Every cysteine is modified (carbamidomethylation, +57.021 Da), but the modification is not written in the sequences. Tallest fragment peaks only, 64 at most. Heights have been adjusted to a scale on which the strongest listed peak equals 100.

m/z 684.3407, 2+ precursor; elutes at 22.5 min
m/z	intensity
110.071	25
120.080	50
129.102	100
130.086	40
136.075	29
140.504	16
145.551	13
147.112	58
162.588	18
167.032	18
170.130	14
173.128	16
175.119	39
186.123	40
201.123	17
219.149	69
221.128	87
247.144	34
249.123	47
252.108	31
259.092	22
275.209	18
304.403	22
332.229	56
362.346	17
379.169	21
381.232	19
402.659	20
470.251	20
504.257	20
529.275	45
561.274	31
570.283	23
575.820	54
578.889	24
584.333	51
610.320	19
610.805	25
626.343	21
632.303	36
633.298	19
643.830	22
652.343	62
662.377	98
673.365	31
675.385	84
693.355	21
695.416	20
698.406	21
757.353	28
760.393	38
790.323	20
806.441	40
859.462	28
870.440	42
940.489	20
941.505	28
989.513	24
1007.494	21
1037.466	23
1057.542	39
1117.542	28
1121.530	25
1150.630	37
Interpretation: FVNHLM(ox)YDGKK - 0.99
PTMs: oxidation on M6
Calculated monoisotopic mass: 1366.6704 Da
Explained intensity: 42%
Bonds covered: 9 of 10
Source protein: Small ribosomal subunit protein uS7 (rpsG, A0A0S3UJC6)
Location: 25-35
Species: Prevotella intermedia
Peak annotations: 110.071 is Imm-H | 120.080 is Imm-F | 129.102 is y(1)-H2O | 130.086 is y(1)-NH3 | 136.075 is Imm-Y | 147.112 is y(1) | 219.149 is a(2) | 247.144 is b(2) | 275.209 is y(2) | 332.229 is y(3) | 504.257 is y(8) 2+ | 529.275 is y(9)-CH4SO 2+ | 561.274 is y(9) 2+ | 610.320 is y(5) | 610.805 is y(10) 2+ | 652.343 is prec-CH4SO 2+ | 693.355 is y(6)-CH4SO | 757.353 is y(6) | 806.441 is y(7)-CH4SO | 870.440 is y(7) | 1007.494 is y(8) | 1057.542 is y(9)-CH4SO | 1121.530 is y(9)
Apparently also in the isolation window: TFEEVKEEQAR, charge 2, m/z 683.33; its peaks: 175.119 is y(1) | 249.123 is b(2) | 632.303 is y(5) | 760.393 is y(6) | 859.462 is y(7) | 1117.542 is y(9)

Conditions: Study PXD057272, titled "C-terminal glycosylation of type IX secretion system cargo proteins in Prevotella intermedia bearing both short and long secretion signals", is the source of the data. Species: Prevotella intermedia ATCC 25611 = DSM 20706. Peptides were produced with trypsin as the protease. The instrument used was Orbitrap Fusion Lumos.